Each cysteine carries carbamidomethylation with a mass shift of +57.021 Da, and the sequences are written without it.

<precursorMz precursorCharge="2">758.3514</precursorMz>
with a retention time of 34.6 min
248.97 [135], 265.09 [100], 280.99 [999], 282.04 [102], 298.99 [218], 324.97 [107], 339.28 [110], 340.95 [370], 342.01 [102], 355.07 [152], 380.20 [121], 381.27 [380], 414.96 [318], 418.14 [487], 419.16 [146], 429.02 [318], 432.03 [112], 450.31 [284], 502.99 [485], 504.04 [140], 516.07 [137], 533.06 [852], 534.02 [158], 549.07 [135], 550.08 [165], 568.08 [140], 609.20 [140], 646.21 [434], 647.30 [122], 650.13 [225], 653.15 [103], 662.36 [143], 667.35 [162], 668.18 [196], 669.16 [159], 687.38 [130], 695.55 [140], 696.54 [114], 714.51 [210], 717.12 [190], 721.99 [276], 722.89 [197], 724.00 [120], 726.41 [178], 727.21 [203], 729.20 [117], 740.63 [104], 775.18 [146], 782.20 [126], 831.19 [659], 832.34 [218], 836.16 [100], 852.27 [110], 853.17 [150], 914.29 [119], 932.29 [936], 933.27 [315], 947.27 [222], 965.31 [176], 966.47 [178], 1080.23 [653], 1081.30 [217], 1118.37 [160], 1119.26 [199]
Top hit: QPGDSVTGGAIN(deam)GEGR (confidence 95%)
Modifications: deamidation on N12; Monoisotopic mass: 1514.6961 Da; Precursor mass error: -5.2 ppm; Share of listed intensity explained: 37%; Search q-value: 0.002; Species: Pseudomonas putida; Measured neutral mass: 1514.688 Da
Peak annotations:
b3-18: 265.09
y4: 418.14
y4 13C: 419.16
y5-17 or y11(2+): 516.07
y5: 533.06
y5 13C: 534.02
y6: 646.21
y6 13C: 647.30
b7-17: 668.18
y7: 717.12
b9-17: 782.20
y9: 831.19
y9 13C: 832.34
b10-18: 852.27
y10-18: 914.29
y10: 932.29
y10 13C: 933.27
b11-18: 965.31
y12: 1118.37

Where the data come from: The sample material stems from Pseudomonas putida KT2440. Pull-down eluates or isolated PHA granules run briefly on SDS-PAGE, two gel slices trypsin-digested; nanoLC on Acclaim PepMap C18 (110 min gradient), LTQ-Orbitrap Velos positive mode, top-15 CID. Sample details: strain: KT2440; material: PHA granules; medium: M63 nitrogen-limited minimal medium with 15 mM sodium octanoate; time: 24 hours; extract: glycerol gradient granule isolation. The proteins had been digested by trypsin. MS/MS on LTQ Orbitrap Velos, fragmentation by CID. Fragment tolerance: 0.5 m/z.